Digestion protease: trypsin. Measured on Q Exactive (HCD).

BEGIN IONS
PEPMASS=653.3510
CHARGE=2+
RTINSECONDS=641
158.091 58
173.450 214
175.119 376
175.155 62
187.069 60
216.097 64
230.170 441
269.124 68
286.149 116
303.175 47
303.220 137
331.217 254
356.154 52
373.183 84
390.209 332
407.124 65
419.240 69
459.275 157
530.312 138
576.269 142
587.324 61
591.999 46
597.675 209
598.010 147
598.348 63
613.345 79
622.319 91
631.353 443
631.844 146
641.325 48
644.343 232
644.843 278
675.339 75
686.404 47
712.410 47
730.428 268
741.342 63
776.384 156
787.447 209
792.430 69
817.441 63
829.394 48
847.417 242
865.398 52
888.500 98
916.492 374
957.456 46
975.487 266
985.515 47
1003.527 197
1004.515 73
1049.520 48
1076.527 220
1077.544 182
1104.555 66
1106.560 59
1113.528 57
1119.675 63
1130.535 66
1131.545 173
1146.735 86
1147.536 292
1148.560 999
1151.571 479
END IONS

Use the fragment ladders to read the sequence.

Precursor m/z 653.3510 at 2+ works out to 1304.687 Da neutral mass.

y ladder, read from the C-terminal end, beginning with water plus a proton (19.018):
y1 175.119: +156.101 = R
y2 303.175: +128.056 = Q
y3 390.209: +87.034 = S
y? 576.269: +186.060 = a gap consistent with W, or A + D, or E + G
y? 675.339: +99.070 = V
y? 776.384: +101.045 = T
y? 847.417: +71.033 = A
y? 975.487: +128.070 = Q
MH+ minus the last y ion: 330.21 = T with the terminal +229.16

b fragments, read from the N-terminus, starting with one proton (1.007):
b1 331.217: +330.210 = T with the terminal +229.16
b2 459.275: +128.058 = Q
b3 530.312: +71.037 = A
b4 631.353: +101.041 = T
b5 730.428: +99.075 = V
b6 787.447: +57.019 = G
b7 916.492: +129.045 = E
b8 1003.527: +87.035 = S
Going from the last b ion to the whole peptide (MH+ minus water): 284.16 = a gap consistent with Q + R

With a calculated mass of 1304.689 Da, (tmt)-TQATVGESQR is the matched peptide.

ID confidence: 99%
Interpreted peaks: 158.091 [y1-NH3], 175.119 [y1], 187.069 [internal GE], 216.097 [internal SQ], 230.170 [tag ion], 286.149 [y2-NH3], 303.175 [y2], 303.220 [a1], 331.217 [b1], 373.183 [y3-NH3], 390.209 [y3], 459.275 [b2], 530.312 [b3], 576.269 [y5], 613.345 [b4-H2O], 631.353 [b4], 644.343 [prec-H2O^2], 644.843 [prec-NH3^2], 675.339 [y6], 712.410 [b5-H2O], 730.428 [b5], 776.384 [y7], 787.447 [b6], 847.417 [y8], 888.500 [a7], 916.492 [b7], 957.456 [y9-H2O], 975.487 [y9], 985.515 [b8-H2O], 1003.527 [b8]